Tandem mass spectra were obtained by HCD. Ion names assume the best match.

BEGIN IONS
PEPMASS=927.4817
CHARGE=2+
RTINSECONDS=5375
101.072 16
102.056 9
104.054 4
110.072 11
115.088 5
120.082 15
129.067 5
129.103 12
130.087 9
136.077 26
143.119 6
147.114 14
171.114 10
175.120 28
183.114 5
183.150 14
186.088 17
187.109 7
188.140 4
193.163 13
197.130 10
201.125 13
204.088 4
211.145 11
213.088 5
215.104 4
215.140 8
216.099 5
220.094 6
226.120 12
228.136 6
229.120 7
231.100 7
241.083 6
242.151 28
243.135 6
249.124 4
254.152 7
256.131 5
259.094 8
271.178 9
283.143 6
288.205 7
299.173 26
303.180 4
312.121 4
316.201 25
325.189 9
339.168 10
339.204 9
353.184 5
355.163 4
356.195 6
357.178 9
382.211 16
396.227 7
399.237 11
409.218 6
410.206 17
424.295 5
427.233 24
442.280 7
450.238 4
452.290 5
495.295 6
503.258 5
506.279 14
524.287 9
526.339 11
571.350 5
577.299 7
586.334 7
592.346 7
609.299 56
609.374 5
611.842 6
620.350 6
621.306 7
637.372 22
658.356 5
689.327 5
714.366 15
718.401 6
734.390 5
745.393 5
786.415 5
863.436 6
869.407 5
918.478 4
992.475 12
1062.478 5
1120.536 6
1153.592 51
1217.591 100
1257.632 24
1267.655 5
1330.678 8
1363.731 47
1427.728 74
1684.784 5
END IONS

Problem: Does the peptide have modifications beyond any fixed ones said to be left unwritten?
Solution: Yes. Modification list: oxidation on M15.

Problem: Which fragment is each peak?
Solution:
175.120	y1 +R
288.205	y2 +I
506.279	y4 +AM[+15.9949]
621.306	y5 +D
734.390	y6 +L
863.436	y7 +E
992.475	y8 +E
1120.536	y9 +Q
1217.591	y10 +P
609.299	y10 2+
1330.678	y11 +L
1427.728	y12 +P
714.366	y12 2+
129.067	b2 +AG
242.151	b3 +L
299.173	b4 +G
427.233	b5 +Q
524.287	b6 +P
637.372	b7 +L
271.178	y2-NH3
442.280	y4-CH4SO
1153.592	y10-CH4SO
577.299	y10-CH4SO 2+
1363.731	y12-CH4SO
409.218	b5-H2O
410.206	b5-NH3
620.350	b7-NH3
101.072	a2
399.237	a5
609.374	a7
918.478	precursor-H2O 2+
143.119	internal GL-CO
171.114	internal GL
183.150	internal PL-CO
186.088	internal GQ
201.125	internal LD-CO
211.145	internal PL
215.140	internal EL-CO
226.120	internal QP
228.136	internal GLG
229.120	internal LD
231.100	internal EE-CO
241.083	internal EE-H2O
243.135	internal EL
259.094	internal EE
283.143	internal GQP
339.204	internal QPL
355.163	internal PQE
356.195	internal GLGQ
396.227	internal LGQP
102.056	immonium E
104.054	immonium M

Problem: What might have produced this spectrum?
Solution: AGLGQPLPQEELDAM[+15.9949]IR
Match probability: 0.99

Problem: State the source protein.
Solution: Calmodulin-like protein 5 (CALML5, Q9NZT1), residues 108 to 124.

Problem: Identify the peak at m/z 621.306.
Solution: m/z 621.306 is due to y5, that is, the last 5 residues (DAMIR), charge 1+.

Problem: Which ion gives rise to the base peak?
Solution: Assignment for m/z 1217.591: y10, i.e. the last 10 residues (PQEELDAMIR), charge 1+.